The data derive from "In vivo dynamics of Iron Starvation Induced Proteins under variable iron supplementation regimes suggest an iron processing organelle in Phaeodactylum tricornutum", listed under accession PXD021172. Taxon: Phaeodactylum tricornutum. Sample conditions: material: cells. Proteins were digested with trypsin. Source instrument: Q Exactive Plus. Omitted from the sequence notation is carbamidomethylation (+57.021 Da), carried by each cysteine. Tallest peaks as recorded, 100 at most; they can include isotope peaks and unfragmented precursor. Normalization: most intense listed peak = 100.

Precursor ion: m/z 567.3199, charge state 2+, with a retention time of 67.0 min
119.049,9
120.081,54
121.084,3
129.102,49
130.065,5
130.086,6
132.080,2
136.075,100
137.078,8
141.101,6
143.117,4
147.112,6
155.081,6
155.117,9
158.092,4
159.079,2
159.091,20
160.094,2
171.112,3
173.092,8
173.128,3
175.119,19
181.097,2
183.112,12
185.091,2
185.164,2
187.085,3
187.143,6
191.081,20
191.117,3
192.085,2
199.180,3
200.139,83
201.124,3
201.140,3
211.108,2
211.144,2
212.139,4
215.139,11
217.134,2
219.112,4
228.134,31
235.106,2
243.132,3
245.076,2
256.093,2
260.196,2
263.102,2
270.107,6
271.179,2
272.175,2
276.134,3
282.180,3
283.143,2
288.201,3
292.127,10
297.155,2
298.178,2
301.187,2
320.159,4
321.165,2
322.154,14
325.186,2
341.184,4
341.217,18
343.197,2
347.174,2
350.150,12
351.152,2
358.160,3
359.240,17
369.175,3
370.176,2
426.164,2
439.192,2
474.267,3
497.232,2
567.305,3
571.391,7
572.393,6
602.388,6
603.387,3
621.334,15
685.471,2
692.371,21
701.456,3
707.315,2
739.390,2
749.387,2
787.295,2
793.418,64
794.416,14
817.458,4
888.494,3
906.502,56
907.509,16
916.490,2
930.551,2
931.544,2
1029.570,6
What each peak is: 120.08: Imm-F; 121.08: Imm-F 13C; 155.08: int TA-H2O; 158.09: y1-NH3; 173.09: int TA; 175.12: y1; 187.14: int LT-CO; 191.12: int AF-CO; 200.14: a2; 201.14: a2 13C; 211.11: b2-NH3; 215.14: int LT; 219.11: int AF; 228.13: b2; 235.11: int FD-CO; 263.10: int FD; 271.18: y2-NH3; 288.20: y2; 320.16: int TAF; 341.22: b3; 359.24: y3; 474.27: y4; 621.33: y5; 692.37: y6; 793.42: y7; 794.42: y7 13C; 888.49: y8-H2O; 906.50: y8; 907.51: y8 13C
Sequence: NLLTAFDALR
Conf.: very high
Formula: C51H84N14O15 | Calculated mass: 1132.6241 Da | Matched intensity: 52% | Backbone bonds with an ion: 8 of 9 | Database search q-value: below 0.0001 | From protein: General transcription factor TFIIB (PTTT1_LOCUS17212, A0A8J9S4U6) | Location: 81-90 | Precursor neutral mass: 1132.625 Da | Residues whose order the peaks leave open: N1-L2